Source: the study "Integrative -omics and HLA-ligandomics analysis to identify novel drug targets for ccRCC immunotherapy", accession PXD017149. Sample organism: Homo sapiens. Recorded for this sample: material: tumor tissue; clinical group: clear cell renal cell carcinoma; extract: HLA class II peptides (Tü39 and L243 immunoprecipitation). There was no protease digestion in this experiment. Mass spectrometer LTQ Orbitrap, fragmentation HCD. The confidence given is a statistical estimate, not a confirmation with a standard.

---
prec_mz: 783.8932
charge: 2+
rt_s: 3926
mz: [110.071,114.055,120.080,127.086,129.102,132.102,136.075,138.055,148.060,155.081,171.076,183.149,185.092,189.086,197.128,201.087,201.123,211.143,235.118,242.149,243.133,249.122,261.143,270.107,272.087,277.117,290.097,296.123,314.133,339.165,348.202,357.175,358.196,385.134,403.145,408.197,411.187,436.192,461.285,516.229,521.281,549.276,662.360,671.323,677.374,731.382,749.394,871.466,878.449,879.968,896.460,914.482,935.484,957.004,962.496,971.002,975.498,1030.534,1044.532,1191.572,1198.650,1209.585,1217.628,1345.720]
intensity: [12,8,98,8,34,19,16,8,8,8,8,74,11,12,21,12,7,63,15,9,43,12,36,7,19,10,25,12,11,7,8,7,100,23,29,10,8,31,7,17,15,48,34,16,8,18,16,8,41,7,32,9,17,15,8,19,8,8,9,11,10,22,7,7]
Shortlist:
1) SNPHLLSFPSEPLE | very strong, 99%
Molecular formula: C71H107N17O23
Calculated monoisotopic mass: 1565.7726 Da
Error: -0.5 ppm
Matched intensity: 65%
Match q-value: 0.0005
Protein: Leukocyte immunoglobulin-like receptor subfamily A member 6 (LILRA6, Q6PI73)
Location: 402-415
Observed mass: 1565.772 Da
Order not shown by the fragments: S1-H4, P9-E11
Annotated peaks: 110.07 imm. H; 120.08 imm. F; 148.06 y1; 183.15 int. PL-28; 185.09 int. PS; 201.12 int. LS; 211.14 int. PL; 235.12 int. PH; 243.13 y2-18; 261.14 y2; 296.12 int. PSE-18; 314.13 int. PSE; 348.20 int. PHL; 358.20 y3; 408.20 a4; 411.19 int. PSEP; 436.19 b4; 461.29 int. PHLL; 521.28 a5; 549.28 b5; 662.36 b6; 671.32 y6; 731.38 b7-18; 749.39 b7; 878.45 b8-18; 896.46 b8; 975.50 b9-18; 1191.57 b11-18; 1209.59 b11